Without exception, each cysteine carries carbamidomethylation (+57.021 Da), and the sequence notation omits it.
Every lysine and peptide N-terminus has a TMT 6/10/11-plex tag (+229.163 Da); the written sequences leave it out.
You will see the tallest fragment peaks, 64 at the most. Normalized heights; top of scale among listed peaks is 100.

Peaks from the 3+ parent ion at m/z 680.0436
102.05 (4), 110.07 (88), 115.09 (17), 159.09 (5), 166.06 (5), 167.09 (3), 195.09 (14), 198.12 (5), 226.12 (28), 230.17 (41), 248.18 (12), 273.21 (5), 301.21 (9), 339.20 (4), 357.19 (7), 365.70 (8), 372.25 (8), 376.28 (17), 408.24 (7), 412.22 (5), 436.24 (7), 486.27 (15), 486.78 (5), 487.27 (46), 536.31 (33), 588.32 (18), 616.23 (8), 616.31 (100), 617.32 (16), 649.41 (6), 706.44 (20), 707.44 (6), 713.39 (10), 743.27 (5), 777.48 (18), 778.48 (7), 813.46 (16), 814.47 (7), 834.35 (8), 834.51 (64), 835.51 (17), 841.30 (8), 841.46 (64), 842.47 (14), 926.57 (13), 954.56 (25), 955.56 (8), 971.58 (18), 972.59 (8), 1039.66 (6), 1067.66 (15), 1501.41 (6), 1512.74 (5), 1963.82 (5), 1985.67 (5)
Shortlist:
- AADEPQLLHGAGICK (confident)
PTMs: only the fixed ones
Theoretical neutral mass: 2037.1083 Da
Error: +0.3 ppm
Explained intensity: 76%
Protein match: Protein lin-28 homolog A (Lin28a, Q8K3Y3)
Position in protein: 31-45
Neutral mass: 2037.109 Da
Assignments: 616.31 -> b4, 110.07 -> imm H, 834.51 -> y6, 841.46 -> b6, 487.27 -> b3, 536.31 -> y2, 954.56 -> b7, 706.44 -> y4, 777.48 -> y5, 971.58 -> y7, 588.32 -> a4, 835.51 -> y6 13C, 376.28 -> y1, 813.46 -> a6, 617.32 -> b4 13C, 486.27 -> y7(2+), 1067.66 -> b8, 842.47 -> b6 13C, 926.57 -> a7, 713.39 -> b5, 301.21 -> b1, 972.59 -> y7 13C, 372.25 -> b2, 955.56 -> b7 13C, 778.48 -> y5 13C, 357.19 -> b5(2+), 707.44 -> y4 13C, 649.41 -> y3, 1039.66 -> a8, 273.21 -> a1

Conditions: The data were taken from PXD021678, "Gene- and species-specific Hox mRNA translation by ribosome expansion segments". Derived from Mus musculus. Sample conditions: strain: FVB; material: embryo lysate; time: embryonic day 11.5; extract: 4xS1m aptamer RNA pulldown, RNase A eluate. The protease used was trypsin. The spectra come from LTQ Orbitrap Elite, and fragmentation was by HCD. Expect fragment mass errors of up to 0.5 m/z.